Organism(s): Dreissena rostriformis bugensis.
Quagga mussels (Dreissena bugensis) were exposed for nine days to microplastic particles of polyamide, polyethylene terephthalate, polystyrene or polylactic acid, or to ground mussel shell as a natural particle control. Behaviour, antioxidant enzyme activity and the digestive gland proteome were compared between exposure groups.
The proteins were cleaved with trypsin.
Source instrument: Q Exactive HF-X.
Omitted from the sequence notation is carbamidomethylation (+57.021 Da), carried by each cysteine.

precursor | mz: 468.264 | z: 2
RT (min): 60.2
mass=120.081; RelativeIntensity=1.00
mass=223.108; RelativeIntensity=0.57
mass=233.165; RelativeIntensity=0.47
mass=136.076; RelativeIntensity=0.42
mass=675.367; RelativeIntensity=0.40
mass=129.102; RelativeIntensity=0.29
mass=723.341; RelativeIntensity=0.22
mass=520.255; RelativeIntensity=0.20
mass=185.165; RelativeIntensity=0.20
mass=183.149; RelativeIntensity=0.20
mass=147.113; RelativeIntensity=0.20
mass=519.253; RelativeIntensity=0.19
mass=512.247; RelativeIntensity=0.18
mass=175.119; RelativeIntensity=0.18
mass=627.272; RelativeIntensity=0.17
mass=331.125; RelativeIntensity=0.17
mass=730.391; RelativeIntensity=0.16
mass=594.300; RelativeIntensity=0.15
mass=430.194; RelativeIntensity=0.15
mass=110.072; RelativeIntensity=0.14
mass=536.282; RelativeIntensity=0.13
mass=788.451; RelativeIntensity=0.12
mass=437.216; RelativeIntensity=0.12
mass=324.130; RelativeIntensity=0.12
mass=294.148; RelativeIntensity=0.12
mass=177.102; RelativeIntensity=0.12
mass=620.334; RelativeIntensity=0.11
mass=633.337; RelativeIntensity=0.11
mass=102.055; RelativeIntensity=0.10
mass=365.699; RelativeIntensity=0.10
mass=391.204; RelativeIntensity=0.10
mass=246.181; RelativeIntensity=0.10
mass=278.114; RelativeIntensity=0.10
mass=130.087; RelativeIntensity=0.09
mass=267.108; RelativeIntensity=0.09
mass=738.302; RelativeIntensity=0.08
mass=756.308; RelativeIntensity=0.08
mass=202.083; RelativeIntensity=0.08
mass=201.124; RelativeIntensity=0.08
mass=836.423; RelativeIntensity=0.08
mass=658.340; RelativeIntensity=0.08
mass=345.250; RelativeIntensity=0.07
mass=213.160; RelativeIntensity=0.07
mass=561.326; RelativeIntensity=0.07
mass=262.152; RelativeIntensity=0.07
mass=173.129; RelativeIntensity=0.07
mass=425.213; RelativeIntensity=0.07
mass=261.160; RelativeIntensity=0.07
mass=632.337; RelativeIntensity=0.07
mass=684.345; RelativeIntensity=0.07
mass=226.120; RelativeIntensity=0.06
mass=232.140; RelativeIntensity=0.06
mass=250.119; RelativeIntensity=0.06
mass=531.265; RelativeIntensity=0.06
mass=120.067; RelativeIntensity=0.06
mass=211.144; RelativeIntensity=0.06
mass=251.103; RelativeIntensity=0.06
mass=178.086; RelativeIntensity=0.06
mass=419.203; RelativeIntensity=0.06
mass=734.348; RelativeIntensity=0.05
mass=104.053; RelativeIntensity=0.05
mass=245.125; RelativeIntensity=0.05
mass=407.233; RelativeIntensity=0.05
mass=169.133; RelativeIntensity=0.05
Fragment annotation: 147.113 y1+ +K | 246.181 y2+ +V | 345.250 y3+ +V | 561.326 y5+ +SE | 675.367 y6+ +N | 788.451 y7+ +L | 261.160 b2+ +FL | 129.102 y1-H2O+ | 130.087 y1-NH3+ | 658.340 y6-NH3+ | 233.165 a2+ | 331.125 NSE internal | 430.194 NSEV internal | 102.055 imm. E | 120.081 imm. F
Interpretation: FLNSEVVK
ID confidence: 0.50
Alternative assignments: FINSEVVK (0.50)
Precursor neutral mass: 934.513 Da
Likely co-fragmented peptide: EHGIVLEDSYSR/3 at m/z 468.90, with 175.119 y1+ | 262.152 y2+ | 267.108 b2+ | 324.130 b3+ | 425.213 y3+ | 437.216 b4+ | 512.247 y4+ | 536.282 b5+ | 627.272 y5+